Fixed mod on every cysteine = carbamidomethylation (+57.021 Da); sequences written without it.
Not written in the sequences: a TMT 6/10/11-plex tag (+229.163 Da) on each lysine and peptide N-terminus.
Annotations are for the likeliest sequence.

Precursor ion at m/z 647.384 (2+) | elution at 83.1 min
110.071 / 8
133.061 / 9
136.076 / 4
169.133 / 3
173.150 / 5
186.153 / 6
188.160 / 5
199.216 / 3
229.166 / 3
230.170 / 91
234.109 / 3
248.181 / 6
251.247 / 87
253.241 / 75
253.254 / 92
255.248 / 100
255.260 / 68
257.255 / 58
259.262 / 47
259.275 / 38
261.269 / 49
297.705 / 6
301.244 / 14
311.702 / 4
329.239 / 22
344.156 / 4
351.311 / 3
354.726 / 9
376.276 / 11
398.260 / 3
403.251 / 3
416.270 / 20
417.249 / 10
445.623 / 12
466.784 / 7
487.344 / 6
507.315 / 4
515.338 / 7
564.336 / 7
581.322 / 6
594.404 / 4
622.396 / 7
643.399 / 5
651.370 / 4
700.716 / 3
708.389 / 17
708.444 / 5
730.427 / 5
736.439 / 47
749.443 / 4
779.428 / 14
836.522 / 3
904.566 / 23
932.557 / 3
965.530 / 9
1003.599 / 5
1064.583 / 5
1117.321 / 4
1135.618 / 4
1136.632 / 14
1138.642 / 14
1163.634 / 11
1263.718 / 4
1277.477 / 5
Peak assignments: 376.276 y1 | 507.315 y2 | 564.336 y3 | 651.370 y4 | 708.389 y5 | 779.428 y6 | 965.530 y8 | 329.239 b1 | 416.270 b2 | 515.338 b3 | 643.399 b5 | 730.427 b6 | 398.260 b2-H2O | 301.244 a1 | 487.344 a3 | 230.170 cleaved tag
Proposed peptides: {"VSVAGSGMK": "90%"}
Theoretical neutral mass: 1292.7528 Da
Intensity explained: 21%
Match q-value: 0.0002
Protein match: protein-tyrosine-phosphatase (MGAL_10B090656, A0A8B6GLC4)
Protein positions: 417-425
Organism: Mytilus galloprovincialis

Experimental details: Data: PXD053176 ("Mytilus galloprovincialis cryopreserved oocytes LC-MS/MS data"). Sample from Mytilus galloprovincialis. Recorded for this sample: material: oocytes; multiplexed conditions: seawater control, DMSO 1.5 M, ethylene glycol 1.5 M, each cryoprotectant with flash freezing or monitored slow freezing; fraction: 7. Digestion was done with trypsin. These spectra were measured on LTQ Orbitrap Elite.